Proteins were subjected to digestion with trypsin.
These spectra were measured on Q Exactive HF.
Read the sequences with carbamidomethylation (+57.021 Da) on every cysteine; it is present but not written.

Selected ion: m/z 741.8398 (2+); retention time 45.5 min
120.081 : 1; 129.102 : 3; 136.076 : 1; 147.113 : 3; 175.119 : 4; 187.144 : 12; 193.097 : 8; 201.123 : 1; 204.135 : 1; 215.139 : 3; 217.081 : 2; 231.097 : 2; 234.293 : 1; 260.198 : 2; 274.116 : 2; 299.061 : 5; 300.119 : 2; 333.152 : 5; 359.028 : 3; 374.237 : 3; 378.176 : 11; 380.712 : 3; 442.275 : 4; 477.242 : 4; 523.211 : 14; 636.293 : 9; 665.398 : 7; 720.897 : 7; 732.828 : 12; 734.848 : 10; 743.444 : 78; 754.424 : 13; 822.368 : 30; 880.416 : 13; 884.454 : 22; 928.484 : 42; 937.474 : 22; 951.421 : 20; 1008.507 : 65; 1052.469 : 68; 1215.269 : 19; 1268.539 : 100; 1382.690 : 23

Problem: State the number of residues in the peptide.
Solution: A total of 12 residues.

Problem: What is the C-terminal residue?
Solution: R, arginine.

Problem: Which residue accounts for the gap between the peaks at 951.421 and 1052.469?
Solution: Subtraction gives 101.048, which matches the residue mass of threonine (T) (101.048).

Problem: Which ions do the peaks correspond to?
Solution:
175.119  y1 +R
523.211  y4 +GMC
636.293  y5 +I
822.368  y6 +W
951.421  y7 +E
1052.469  y8 +T
1268.539  y10 +SE
215.139  b2 +TL
187.144  a2
732.828  parent-H2O^2
201.123  internal LS
217.081  internal SE
231.097  internal ET

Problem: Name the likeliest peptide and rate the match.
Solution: TLSETEWIGMCR - 0.99

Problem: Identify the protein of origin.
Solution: Geranylgeranyl diphosphate reductase, chloroplastic (CHLRE_01g050950v5, A8HNE8), residues 159 to 170.

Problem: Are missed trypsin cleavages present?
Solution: Missed cleavages: none.

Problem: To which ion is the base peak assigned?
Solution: m/z 1268.539, ion y10, the last 10 residues (SETEWIGMCR), charge 1+.

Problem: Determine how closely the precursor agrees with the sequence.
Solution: +0.5 ppm, based on a calculated m/z of 741.8394.